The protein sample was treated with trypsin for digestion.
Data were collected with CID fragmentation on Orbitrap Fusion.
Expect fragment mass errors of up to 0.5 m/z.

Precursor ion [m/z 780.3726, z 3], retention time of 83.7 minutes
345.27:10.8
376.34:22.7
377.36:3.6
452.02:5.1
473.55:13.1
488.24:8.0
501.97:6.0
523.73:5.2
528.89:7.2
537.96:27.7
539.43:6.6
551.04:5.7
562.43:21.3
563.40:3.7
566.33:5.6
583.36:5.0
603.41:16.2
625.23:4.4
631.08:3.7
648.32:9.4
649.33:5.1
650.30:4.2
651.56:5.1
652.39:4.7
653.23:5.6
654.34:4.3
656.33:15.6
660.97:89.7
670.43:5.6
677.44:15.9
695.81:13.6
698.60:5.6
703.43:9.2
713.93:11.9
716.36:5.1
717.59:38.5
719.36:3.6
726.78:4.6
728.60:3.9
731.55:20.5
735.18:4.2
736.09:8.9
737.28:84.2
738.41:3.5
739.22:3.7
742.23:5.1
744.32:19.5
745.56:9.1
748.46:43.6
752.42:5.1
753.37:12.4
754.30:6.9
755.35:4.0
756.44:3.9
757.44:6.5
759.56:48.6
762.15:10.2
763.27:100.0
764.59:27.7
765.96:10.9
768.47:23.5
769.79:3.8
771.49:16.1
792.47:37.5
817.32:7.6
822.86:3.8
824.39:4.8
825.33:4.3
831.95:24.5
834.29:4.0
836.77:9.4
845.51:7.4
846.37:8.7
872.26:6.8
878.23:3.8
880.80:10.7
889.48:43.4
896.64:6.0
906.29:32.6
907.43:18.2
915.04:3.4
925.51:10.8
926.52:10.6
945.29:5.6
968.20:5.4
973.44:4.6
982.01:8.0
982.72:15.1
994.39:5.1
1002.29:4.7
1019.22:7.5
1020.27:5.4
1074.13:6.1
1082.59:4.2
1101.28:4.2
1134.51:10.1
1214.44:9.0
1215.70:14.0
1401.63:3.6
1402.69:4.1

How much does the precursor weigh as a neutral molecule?
2338.096 Da, i.e. (m/z − 1.00728) × 3.

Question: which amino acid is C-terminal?
K (lysine).

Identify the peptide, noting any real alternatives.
{"(+229.16)-SHESFQEMDLNDDWK(+229.16)": "almost certain, 99%"}

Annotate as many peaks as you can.
y1 at 376.34, y1 isotope at 377.36, b6++ at 473.55, b7++ at 537.96, y2 at 562.43, y2 isotope at 563.40, b3 at 583.36, b8++ at 603.41, b9++ at 660.97, b4 at 670.43, y3 at 677.44, b10++ at 717.59, y10++ at 762.15, y4 at 792.47, b12++ at 831.95, b13++ at 889.48, b14++ at 982.72, y7 at 1134.51

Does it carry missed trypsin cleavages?
No, none.

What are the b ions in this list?
b3, b4, b6, b7, b8, b9, b10, b12, b13 and b14.

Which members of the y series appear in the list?
y1, y2, y3, y4, y7 and y10.